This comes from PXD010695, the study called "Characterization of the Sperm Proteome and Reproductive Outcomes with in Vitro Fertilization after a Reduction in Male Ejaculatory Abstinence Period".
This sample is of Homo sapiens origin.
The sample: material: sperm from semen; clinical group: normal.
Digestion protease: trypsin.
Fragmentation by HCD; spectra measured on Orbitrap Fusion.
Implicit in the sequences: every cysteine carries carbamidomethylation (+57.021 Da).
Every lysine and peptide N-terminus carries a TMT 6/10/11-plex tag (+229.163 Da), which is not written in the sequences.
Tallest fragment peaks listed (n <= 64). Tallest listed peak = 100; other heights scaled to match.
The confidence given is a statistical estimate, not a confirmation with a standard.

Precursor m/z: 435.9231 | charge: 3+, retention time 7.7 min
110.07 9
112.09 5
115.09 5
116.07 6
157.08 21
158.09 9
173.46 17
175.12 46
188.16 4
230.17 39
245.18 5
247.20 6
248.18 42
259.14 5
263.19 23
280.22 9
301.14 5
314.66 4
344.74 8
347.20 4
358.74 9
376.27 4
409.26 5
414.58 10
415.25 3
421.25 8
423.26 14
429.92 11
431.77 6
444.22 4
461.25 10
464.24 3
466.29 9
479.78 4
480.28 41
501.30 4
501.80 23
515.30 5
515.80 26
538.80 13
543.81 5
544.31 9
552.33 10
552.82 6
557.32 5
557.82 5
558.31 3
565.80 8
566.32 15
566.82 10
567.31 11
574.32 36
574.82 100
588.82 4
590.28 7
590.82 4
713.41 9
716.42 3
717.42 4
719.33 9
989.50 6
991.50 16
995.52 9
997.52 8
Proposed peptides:
  KEENATR (0.99)
Chemical formula: C49[13C]8H98N14[15N]2O18; Calculated mass: 1304.7454 Da; Error: +1.6 ppm; Matched intensity: 33%; Cleavages seen: 6 of 6; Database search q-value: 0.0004; Observed mass: 1304.747 Da; Order not shown by the fragments: none
Annotated peaks:
112.09 imm(R-NH3)
158.09 y1-NH3
175.12 y1
230.17 whole tag
259.14 y2-NH3
347.20 y3
358.74 b2(2+)
423.26 b3(2+)
429.92 p-H2O(3+)
444.22 y4-NH3
461.25 y4
480.28 b4(2+)
515.80 b5(2+)
557.32 b6-H2O(2+)
557.82 b6-H2O(2+) 13C
566.32 b6(2+)
719.33 y6